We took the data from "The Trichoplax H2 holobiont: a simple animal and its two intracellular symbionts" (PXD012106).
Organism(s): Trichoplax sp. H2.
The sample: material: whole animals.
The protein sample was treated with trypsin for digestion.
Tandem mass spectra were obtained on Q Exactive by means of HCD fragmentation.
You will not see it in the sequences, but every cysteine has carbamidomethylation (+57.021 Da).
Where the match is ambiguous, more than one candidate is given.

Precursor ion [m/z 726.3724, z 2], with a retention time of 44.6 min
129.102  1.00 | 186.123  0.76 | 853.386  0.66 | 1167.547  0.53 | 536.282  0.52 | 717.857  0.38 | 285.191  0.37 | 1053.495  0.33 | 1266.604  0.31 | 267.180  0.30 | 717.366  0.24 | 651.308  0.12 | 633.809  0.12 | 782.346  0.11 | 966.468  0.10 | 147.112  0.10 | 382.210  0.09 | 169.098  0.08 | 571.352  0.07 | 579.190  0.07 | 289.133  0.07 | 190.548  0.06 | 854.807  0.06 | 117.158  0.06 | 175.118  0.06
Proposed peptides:
* GKVNSIAMDTCKK, 0.99
PTMs: only the fixed ones
Error: +2.1 ppm
Bond coverage: 9 of 12
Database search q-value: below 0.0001
From protein: C-CAP/cofactor C-like domain-containing protein (TRIADDRAFT_63338, B3S128)
Position in protein: 328-340
Observed mass: 1450.730 Da
Order not shown by the fragments: G1-K2, T10-K12
Peak assignments: 129.102 (y1-H2O); 186.123 (b2); 853.386 (y7); 1167.547 (y10); 536.282 (y4); 717.857 (prec-NH3 2+); 285.191 (b3); 1053.495 (y9); 1266.604 (y11); 267.180 (b3-H2O); 717.366 (prec-H2O 2+); 651.308 (y5); 633.809 (y11 2+); 782.346 (y6); 966.468 (y8); 147.112 (y1); 382.210 (b4-NH3); 169.098 (b2-NH3); 289.133 (int. CK)